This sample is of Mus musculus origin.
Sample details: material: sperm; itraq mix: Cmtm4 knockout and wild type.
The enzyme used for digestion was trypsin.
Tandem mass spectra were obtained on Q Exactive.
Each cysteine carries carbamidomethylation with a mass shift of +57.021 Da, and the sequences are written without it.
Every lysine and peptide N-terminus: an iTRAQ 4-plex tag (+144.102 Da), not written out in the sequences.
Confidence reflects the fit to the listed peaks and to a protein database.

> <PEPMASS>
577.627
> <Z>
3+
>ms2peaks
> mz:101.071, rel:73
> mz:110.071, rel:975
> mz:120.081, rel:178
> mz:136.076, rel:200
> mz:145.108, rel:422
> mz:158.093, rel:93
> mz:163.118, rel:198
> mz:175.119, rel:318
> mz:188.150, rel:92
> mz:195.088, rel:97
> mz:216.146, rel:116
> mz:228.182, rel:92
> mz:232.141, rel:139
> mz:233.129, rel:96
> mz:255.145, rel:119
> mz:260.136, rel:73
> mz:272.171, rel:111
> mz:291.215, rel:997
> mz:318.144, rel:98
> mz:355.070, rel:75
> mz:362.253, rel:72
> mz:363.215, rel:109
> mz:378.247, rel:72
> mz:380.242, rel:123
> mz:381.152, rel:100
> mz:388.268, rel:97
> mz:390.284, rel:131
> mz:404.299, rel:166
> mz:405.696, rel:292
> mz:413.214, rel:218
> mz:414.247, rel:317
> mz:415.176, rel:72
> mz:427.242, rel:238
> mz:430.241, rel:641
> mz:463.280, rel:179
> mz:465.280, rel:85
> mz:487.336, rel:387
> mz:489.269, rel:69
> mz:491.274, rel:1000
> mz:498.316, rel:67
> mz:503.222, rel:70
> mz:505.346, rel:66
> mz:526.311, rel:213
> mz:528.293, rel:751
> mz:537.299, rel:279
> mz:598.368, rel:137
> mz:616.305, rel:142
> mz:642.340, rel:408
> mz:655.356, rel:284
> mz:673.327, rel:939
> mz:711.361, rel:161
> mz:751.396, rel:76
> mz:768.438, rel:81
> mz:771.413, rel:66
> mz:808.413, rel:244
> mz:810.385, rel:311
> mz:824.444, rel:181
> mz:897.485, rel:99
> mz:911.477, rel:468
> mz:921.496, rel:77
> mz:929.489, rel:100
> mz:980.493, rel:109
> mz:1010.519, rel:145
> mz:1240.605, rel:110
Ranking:
#1 AFQPYGLHGGEPGTR, probability 0.99
Modified residues: only the fixed ones
Elemental formula: C75[13C]3H115N22[15N]O22
Calculated monoisotopic mass: 1729.8658 Da
Explained intensity: 50%
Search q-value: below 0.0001
Source protein: 5-oxoprolinase (Oplah, Q8K010)
Protein positions: 1200-1214
Species: Mus musculus
Measured neutral mass: 1729.859 Da
Fragment ions: 175.12 (y1) | 430.24 (y4) | 616.31 (y6) | 673.33 (y7) | 810.39 (y8) | 405.70 (y8^2) | 980.49 (y10) | 1240.61 (y12) | 216.15 (b1) | 363.22 (b2) | 491.27 (b3) | 751.40 (b5) | 808.41 (b6) | 921.50 (b7) | 158.09 (y1-17) | 413.21 (y4-17) | 188.15 (a1) | 463.28 (a3) | 195.09 (internal HG) | 318.14 (internal PYG) | 381.15 (internal HGGE) | 101.07 (Imm-Q) | 110.07 (Imm-H) | 120.08 (Imm-F) | 136.08 (Imm-Y) | 145.11 (tag ion)